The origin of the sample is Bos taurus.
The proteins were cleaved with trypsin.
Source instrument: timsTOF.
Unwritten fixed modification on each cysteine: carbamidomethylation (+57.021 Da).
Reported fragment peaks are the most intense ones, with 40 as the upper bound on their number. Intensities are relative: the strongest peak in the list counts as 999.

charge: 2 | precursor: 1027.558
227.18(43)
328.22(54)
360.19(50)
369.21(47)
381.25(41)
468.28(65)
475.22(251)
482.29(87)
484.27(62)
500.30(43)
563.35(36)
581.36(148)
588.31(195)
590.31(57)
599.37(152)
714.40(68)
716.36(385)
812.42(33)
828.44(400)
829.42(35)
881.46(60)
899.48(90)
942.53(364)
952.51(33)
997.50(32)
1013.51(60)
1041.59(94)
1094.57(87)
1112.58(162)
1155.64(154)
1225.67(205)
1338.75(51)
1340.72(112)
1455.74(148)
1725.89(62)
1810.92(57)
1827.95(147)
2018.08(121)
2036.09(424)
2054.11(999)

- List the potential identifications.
  ILTATVDNANVLLQIDNAR
Posterior probability: 99%

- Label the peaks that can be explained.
  y3+ +NAR = 360.19; y4+ +D = 475.22; y5+ +I = 588.31; y6+ +Q = 716.36; y8+ +LL = 942.53; y9+ +V = 1041.59; y10+ +N = 1155.64; y12+ +NA = 1340.72; y13+ +D = 1455.74; y17+ = 1827.95; b2+ +IL = 227.18; b3+ +T = 328.22; b5+ +AT = 500.30; b6+ +V = 599.37; b7+ +D = 714.40; b8+ +N = 828.44; b9+ +A = 899.48; b10+ +N = 1013.51; b11+ +V = 1112.58; b12+ +L = 1225.67; b13+ +L = 1338.75; y7-NH3+ = 812.42; y17-NH3+ = 1810.92; b4-H2O+ = 381.25; b5-H2O+ = 482.29; b6-H2O+ = 581.36; b9-H2O+ = 881.46; b11-H2O+ = 1094.57; p+ = 2054.11

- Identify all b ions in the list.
  b2, b3, b5, b6, b7, b8, b9, b10, b11, b12 and b13.

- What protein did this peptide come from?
  Keratin, type I cytoskeletal 14 (KRT14, P02533, Homo sapiens), residues 176 to 194.

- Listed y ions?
  y3, y4, y5, y6, y8, y9, y10, y12, y13 and y17.

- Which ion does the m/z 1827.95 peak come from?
  Ion: y17+. m/z: 1827.95. Corresponds to the last 17 residues (TATVDNANVLLQIDNAR), charge 1+.